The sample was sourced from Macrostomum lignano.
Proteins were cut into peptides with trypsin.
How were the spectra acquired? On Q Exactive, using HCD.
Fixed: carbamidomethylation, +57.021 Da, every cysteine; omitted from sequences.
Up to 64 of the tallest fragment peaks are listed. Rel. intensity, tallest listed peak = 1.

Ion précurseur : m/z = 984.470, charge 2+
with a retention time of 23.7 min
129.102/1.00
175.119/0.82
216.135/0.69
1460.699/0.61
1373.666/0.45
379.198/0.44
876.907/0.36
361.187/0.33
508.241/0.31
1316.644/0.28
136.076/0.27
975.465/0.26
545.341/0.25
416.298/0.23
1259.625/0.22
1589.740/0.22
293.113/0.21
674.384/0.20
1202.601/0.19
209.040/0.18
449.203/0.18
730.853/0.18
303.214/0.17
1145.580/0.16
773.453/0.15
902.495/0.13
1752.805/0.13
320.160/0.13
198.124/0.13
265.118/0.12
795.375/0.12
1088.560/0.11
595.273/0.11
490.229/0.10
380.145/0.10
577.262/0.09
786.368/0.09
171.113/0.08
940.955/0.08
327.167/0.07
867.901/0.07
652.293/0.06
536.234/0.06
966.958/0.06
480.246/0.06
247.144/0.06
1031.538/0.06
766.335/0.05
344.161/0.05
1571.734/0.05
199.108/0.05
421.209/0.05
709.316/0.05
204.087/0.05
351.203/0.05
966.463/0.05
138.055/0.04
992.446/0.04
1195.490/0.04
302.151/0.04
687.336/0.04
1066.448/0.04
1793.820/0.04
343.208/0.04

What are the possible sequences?
SKYESGGGGGGEEVEELKR
Confidence: 0.99

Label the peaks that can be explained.
y1 +R at 175.12 | y2 +K at 303.21 | y3 +L at 416.30 | y4 +E at 545.34 | y5 +E at 674.38 | y6 +V at 773.45 | y7 +E at 902.50 | y8 +E at 1031.54 | y9 +G at 1088.56 | y10 +G at 1145.58 | y11 +G at 1202.60 | y12 +G at 1259.63 | y13 +G at 1316.64 | y14 +G at 1373.67 | y14++ at 687.34 | y15 +S at 1460.70 | y15++ at 730.85 | y16 +E at 1589.74 | y16++ at 795.38 | y17 +Y at 1752.81 | y17++ at 876.91 | y18++ +K at 940.96 | b2 +SK at 216.14 | b3 +Y at 379.20 | b4 +E at 508.24 | b5 +S at 595.27 | b6 +G at 652.29 | b7 +G at 709.32 | b8 +G at 766.34 | b12 at 1066.45 | b13 +E at 1195.49 | b18 at 1793.82 | y16-H2O at 1571.73 | y16-H2O++ at 786.37 | y17-H2O++ at 867.90 | b2-H2O at 198.12 | b2-NH3 at 199.11 | b3-H2O at 361.19 | b4-H2O at 490.23 | b5-H2O at 577.26 | a3 at 351.20 | a4 at 480.25 | prec-H2O++ at 975.47 | int YE-CO at 265.12 | int YE at 293.11 | int YES at 380.15 | int KYE at 421.21 | imm(Y) at 136.08

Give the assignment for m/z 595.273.
The peak at m/z 595.273 comes from b5, that is, the first 5 residues (SKYES), charge 1+.

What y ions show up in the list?
y1, y2, y3, y4, y5, y6, y7, y8, y9, y10, y11, y12, y13, y14, y15, y16, y17 and y18.

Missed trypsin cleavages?
n = 2; after K2 and K18.